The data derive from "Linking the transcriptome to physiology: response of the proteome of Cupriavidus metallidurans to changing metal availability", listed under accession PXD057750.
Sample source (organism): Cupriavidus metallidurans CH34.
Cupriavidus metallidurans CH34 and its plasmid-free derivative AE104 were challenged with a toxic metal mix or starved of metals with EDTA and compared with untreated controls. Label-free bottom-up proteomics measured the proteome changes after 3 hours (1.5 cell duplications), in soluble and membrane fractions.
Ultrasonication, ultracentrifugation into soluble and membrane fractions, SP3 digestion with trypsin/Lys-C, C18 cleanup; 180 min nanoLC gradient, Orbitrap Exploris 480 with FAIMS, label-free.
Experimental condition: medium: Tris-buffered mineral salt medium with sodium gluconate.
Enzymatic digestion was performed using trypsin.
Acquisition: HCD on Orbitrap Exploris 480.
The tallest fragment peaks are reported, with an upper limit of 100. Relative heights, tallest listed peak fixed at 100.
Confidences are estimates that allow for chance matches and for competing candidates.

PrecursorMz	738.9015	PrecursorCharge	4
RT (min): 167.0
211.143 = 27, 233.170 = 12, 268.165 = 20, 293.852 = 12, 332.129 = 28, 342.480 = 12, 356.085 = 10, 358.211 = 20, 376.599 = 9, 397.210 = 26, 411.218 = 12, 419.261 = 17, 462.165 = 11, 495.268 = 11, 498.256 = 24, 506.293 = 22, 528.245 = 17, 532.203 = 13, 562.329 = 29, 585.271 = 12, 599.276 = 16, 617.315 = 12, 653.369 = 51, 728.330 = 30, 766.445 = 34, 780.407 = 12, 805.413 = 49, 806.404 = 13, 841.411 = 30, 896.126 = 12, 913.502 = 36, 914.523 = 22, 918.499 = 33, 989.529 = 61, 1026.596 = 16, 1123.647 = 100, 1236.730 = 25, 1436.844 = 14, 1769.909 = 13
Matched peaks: 211.143 internal LP, 268.165 internal APV, 332.129 internal AEM, 358.211 internal PLF, 397.210 internal DLAP, 419.261 y3+, 495.268 b9++, 498.256 internal PTDLA, 506.293 y4+, 528.245 internal PVAEM, 562.329 y9++, 766.445 y6+, 805.413 b7+, 918.499 b8+, 989.529 b9+, 1026.596 y8+, 1123.647 y9+, 1236.730 y10+
Peptide call: LSYKPTDLAPVAEMAELPLFLFSSK[+57.0215]K, 0.35 / none of these, 0.65
Observed mass: 2951.577 Da